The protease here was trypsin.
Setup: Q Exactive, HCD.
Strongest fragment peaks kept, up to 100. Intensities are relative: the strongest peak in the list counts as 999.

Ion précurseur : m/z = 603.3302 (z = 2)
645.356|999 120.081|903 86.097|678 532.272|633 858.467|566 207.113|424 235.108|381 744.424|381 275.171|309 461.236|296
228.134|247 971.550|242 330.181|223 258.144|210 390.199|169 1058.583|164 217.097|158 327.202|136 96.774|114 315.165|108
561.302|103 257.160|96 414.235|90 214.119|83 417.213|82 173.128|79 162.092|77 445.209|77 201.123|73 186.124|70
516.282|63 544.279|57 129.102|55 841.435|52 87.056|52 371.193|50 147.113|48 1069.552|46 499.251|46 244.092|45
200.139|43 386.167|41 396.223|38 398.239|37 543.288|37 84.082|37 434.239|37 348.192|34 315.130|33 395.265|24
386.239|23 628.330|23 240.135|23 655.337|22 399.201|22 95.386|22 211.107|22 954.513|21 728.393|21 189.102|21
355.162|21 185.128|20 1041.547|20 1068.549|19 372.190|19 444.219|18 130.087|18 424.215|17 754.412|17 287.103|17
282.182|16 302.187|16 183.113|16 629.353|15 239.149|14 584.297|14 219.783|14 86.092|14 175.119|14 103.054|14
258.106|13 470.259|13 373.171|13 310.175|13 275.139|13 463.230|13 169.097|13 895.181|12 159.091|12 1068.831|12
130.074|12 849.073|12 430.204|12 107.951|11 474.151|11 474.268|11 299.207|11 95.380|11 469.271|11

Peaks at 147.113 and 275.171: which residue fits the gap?
That is a gap of 128.058, so it matches glutamine (Q) (residue mass 128.059).

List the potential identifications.
FSLNVLAADQK - very strong, 99%

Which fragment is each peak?
y1 = 147.113, y2 = 275.171, y3 = 390.199, y4 = 461.236, y5 = 532.272, y6 = 645.356, y7 = 744.424, y8 = 858.467, y9 = 971.550, y10 = 1058.583, b2 = 235.108, b3 = 348.192, b5 = 561.302, y1-H2O = 129.102, y1-NH3 = 130.087, y2-H2O = 257.160, y2-NH3 = 258.144, y3-H2O = 372.190, y3-NH3 = 373.171, y6-NH3 = 628.330, y8-NH3 = 841.435, b2-H2O = 217.097, b3-H2O = 330.181, b4-H2O = 444.219, b4-NH3 = 445.209, b5-H2O = 543.288, b5-NH3 = 544.279, b7-NH3 = 728.393, a2 = 207.113, internal-SL-CO = 173.128, internal-SL-H2O = 183.113, internal-LA = 185.128, internal-NV-CO = 186.124, internal-LN-CO = 200.139, internal-SL = 201.123, internal-NV = 214.119, internal-LN = 228.134, internal-DQ = 244.092, internal-AAD = 258.106, internal-ADQ = 315.130, internal-SLN = 315.165, internal-LNV = 327.202, internal-LAAD = 371.193, internal-AADQ = 386.167, internal-NVLA = 398.239, internal-SLNV = 414.235, immonium K-NH3 = 84.082, immonium L/I = 86.097, immonium N = 87.056, immonium F = 120.081

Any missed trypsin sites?
The peptide contains none.

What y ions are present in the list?
y1, y2, y3, y4, y5, y6, y7, y8, y9 and y10.